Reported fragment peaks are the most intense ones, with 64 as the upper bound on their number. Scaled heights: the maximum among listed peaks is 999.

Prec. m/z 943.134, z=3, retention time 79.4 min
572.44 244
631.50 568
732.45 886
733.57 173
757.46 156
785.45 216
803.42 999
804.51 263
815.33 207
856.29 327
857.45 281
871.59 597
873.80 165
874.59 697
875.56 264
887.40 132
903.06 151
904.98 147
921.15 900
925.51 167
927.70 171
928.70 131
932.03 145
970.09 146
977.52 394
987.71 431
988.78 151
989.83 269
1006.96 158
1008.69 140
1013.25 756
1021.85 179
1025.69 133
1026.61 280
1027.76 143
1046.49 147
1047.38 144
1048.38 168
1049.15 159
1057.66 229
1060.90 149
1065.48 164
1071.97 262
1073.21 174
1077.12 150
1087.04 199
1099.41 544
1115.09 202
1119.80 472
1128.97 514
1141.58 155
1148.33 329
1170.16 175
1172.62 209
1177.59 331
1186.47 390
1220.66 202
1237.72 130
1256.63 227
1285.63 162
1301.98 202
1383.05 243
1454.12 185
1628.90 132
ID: EEVVDPEDIDMLQDLVLAATNE(cam)ALK (confidence 0.60)
Matched peaks: {"y7": 803.42, "b16²⁺": 921.15, "y6": 732.45, "b18²⁺": 1013.25, "y8": 874.59, "b15²⁺": 871.59, "y5": 631.50, "b20²⁺": 1099.41, "y20²⁺": 1128.97, "y20-H2O²⁺": 1119.80, "y9": 987.71, "b17²⁺": 977.52, "y21²⁺": 1186.47, "b9": 1026.61, "y8 isotope": 875.56, "y7 isotope": 804.51, "b5": 572.44, "b14²⁺": 815.33, "y6 isotope": 733.57, "y23²⁺": 1285.63, "b13²⁺": 757.46, "b10": 1141.58, "y9 isotope": 988.78, "b9 isotope": 1027.76, "b14": 1628.90}

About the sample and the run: The sample under study is from Bacillus subtilis subsp. subtilis str. 168. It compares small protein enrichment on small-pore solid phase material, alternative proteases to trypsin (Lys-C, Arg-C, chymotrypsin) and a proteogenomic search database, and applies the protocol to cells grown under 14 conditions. Conditions of this sample: strain: 168 trp+; material: cells (intracellular proteins); extract: Lys-C digest; method: LTQ Orbitrap Elite, CID. Proteolytic enzyme: trypsin. Fragmentation by CID. Fragment m/z values are accurate only to about 0.5.